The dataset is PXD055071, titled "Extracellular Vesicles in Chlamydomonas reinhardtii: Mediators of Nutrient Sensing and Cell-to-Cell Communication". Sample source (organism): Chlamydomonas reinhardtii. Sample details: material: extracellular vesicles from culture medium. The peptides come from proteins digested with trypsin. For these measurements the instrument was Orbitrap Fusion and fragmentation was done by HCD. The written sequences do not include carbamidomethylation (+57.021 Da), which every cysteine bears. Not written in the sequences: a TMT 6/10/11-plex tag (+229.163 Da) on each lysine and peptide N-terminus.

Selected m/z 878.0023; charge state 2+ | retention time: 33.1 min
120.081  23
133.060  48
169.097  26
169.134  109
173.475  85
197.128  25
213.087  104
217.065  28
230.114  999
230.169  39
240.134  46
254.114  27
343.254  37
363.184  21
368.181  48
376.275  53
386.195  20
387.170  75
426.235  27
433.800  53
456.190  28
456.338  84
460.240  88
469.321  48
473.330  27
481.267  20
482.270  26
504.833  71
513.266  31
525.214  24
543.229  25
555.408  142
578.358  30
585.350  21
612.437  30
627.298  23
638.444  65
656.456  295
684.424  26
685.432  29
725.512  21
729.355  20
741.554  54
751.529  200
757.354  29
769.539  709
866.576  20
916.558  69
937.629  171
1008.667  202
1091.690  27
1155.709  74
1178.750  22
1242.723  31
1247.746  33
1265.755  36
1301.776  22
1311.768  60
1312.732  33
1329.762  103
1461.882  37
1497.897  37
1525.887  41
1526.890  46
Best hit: LLVTLPAAM(ox)SSPVPN
Match confidence: 99%
Modified residues: oxidation on M9
Molecular formula: C76[13C]4H136N17[15N]O23S
Monoisotopic mass: 1753.9851 Da
Bonds covered: 12 of 14
Precursor neutral mass: 1753.990 Da
Peptide ends: one end was not made by the enzyme
Annotated peaks: y2 = 230.114 | b5 = 769.539 | b4 = 656.456 | b8 = 1008.667 | b5-H2O = 751.529 | b7 = 937.629 | b3 = 555.408 | PV-CO internal = 169.134 | y2-NH3 = 213.087 | b11 = 1329.762 | b2 = 456.338 | PAAM(ox) internal = 387.170 | b9 = 1155.709 | b4-H2O = 638.444 | y1 = 133.060 | PAA internal = 240.134 | b13 13C = 1526.890 | b13 = 1525.887 | cleaved tag = 230.169 | a13 = 1497.897 | b13-CH4SO = 1461.882 | b1 = 343.254 | b10 = 1242.723 | y5 = 513.266 | y4 = 426.235 | PA internal = 169.097 | PV internal = 197.128 | a11 = 1301.776